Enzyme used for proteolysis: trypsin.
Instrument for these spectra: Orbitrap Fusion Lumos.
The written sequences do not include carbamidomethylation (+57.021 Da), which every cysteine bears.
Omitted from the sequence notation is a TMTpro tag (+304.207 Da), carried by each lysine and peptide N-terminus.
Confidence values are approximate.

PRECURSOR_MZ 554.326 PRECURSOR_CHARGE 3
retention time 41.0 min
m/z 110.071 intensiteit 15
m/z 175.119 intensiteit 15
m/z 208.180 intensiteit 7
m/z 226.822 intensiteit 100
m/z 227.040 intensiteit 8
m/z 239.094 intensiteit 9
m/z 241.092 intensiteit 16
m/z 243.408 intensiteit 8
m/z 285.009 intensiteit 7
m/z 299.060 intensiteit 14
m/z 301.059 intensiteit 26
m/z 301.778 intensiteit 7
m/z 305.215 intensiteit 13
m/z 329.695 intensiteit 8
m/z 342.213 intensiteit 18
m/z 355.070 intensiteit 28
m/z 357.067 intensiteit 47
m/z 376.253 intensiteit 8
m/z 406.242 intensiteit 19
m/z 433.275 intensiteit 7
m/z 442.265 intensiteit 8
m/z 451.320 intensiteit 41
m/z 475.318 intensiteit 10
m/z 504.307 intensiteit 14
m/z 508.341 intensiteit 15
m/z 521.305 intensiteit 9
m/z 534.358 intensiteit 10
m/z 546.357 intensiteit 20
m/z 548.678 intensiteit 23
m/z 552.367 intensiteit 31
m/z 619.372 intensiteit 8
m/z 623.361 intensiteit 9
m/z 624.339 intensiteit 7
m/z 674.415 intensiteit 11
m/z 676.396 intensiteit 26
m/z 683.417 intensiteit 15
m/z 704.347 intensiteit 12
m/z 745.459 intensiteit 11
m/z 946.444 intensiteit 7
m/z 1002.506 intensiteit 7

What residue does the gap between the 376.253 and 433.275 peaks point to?
A gap of 57.022 fits glycine (G), residue mass 57.021.

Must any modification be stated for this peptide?
No, nothing to report.

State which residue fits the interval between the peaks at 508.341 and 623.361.
They sit 115.020 apart, and that matches aspartate (D) (residue mass 115.027).

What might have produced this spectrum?
  AGLHQAGVDGK (almost certain, 99%)

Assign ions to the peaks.
immonium H: 110.071
whole tag: 305.215
b4^2: 342.213
b1: 376.253
b5^2: 406.242
b2: 433.275
y1: 451.320
y2: 508.341
b3: 546.357
y3: 623.361
b4: 683.417

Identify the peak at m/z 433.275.
The peak at m/z 433.275 is the ion b2, which here means the first 2 residues (AG), charge 1+.

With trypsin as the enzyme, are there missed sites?
Missed cleavages: none.

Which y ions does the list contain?
y1, y2 and y3.